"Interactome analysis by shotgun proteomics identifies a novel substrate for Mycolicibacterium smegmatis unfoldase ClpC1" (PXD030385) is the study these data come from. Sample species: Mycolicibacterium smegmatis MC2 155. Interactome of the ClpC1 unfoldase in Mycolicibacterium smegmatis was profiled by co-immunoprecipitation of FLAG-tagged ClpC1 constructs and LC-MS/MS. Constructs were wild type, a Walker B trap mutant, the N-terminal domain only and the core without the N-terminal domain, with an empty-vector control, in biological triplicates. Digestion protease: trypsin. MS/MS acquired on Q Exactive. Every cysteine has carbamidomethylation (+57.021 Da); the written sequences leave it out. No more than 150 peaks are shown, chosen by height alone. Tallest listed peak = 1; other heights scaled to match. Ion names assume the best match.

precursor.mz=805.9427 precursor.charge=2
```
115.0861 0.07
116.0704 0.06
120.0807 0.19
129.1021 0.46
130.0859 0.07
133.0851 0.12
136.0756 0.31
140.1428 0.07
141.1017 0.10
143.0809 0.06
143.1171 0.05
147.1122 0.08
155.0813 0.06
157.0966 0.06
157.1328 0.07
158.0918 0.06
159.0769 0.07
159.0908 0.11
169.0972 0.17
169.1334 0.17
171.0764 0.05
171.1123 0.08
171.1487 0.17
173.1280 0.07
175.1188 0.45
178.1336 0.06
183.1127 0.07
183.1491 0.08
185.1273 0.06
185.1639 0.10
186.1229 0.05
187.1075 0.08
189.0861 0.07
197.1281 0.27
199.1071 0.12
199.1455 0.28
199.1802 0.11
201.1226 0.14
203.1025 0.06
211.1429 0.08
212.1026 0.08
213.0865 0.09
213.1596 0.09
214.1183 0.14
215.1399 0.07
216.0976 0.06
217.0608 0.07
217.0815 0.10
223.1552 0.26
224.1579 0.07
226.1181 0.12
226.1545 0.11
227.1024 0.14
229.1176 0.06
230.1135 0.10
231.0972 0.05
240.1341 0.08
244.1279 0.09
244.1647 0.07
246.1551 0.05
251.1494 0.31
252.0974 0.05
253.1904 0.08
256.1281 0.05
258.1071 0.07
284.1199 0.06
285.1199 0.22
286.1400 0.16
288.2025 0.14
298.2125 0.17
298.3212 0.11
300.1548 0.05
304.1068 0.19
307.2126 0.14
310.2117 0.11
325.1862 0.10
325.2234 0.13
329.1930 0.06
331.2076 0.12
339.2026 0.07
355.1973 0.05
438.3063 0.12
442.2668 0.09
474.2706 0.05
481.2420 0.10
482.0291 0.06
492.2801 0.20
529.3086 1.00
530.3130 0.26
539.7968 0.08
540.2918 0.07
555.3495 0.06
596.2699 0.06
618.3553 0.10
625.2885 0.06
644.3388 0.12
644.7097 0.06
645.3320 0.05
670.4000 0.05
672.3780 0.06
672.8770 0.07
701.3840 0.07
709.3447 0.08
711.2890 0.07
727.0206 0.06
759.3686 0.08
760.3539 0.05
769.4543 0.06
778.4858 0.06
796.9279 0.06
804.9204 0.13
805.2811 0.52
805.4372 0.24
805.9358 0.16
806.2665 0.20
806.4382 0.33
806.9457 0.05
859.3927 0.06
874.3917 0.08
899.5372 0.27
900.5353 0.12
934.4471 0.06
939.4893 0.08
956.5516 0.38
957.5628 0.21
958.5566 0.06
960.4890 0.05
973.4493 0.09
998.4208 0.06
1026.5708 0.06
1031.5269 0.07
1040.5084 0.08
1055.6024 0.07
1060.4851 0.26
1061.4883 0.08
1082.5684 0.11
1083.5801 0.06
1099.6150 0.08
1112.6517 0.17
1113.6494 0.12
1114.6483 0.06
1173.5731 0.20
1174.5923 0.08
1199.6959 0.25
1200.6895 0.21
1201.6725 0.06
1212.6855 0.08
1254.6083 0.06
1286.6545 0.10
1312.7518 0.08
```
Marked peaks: 175.1188 -> y1 +R, 529.3086 -> y5, 644.3388 -> y6 +D, 759.3686 -> y7 +D, 874.3917 -> y8 +D, 973.4493 -> y9 +V, 1060.4851 -> y10 +S, 1173.5731 -> y11 +L, 1286.6545 -> y12 +I, 226.1545 -> b2 +KP, 325.2234 -> b3 +V, 438.3063 -> b4 +I, 1082.5684 -> b10, 158.0918 -> y1-NH3, 307.2126 -> b3-H2O, 796.9279 -> p-H2O++, 805.9358 -> p++, 310.2117 -> int PVI, 355.1973 -> int PAVS, 530.3130 -> y5 13C, 1061.4883 -> y10 13C, 1083.5801 -> b10 13C
Call: KPVILSVDDDPAVSR
Confidence in the match: secure, 99%
Monoisotopic mass: 1609.8675 Da | Mass error: +2.1 ppm | Share of listed intensity explained: 21% | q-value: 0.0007 | Taxon: Mycolicibacterium smegmatis | Precursor neutral mass: 1609.871 Da | Order not fixed by the main ion series: K1-P2, P11-S14